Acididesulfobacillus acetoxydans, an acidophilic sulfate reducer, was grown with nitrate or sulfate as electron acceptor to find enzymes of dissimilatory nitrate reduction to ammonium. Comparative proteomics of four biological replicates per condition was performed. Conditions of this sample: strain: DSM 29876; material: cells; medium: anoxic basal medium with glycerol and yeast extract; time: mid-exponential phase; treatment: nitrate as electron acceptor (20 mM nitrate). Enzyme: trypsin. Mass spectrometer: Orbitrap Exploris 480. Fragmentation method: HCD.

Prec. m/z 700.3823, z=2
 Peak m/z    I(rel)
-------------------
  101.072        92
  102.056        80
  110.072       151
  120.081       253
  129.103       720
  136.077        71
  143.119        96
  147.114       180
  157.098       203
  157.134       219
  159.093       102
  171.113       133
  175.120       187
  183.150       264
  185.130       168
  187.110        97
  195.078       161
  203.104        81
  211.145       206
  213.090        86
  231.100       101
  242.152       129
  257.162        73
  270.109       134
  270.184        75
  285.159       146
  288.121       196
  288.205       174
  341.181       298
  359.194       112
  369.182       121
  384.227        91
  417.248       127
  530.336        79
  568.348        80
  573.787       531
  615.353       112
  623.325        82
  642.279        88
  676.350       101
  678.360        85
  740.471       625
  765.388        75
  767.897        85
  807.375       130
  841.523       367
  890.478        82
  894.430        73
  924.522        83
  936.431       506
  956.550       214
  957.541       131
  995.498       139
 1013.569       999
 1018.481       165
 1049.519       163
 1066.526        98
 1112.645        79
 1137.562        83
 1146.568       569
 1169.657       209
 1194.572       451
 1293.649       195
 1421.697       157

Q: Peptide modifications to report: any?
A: None.

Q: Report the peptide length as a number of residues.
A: Peptide length = 13 residues.

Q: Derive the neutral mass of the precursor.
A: A neutral mass of 1398.750 Da follows from (m/z − 1.00728) × 2.

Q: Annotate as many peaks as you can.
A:
- a1, 102.06
- y1, 175.12
- a2, 203.10
- b2-H2O, 213.09
- b2, 231.10
- b3-H2O, 270.11
- b3, 288.12
- y2, 288.21
- b4-H2O, 369.18
- y3, 417.25
- y4, 530.34
- b7-H2O, 642.28
- y6, 740.47
- y7, 841.52
- y8, 956.55
- y9, 1013.57
- y10, 1112.65
- y11, 1169.66

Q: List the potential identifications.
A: ETGVGDTPLLELR (99%)
Probably co-isolated: LAGGVAVIQVGAATETEMKEK (3+), giving y1 147.11, b2 185.13, b3 242.15, b7 568.35, y6 765.39, y7 894.43, y11 1194.57, y12 1293.65, y13 1421.70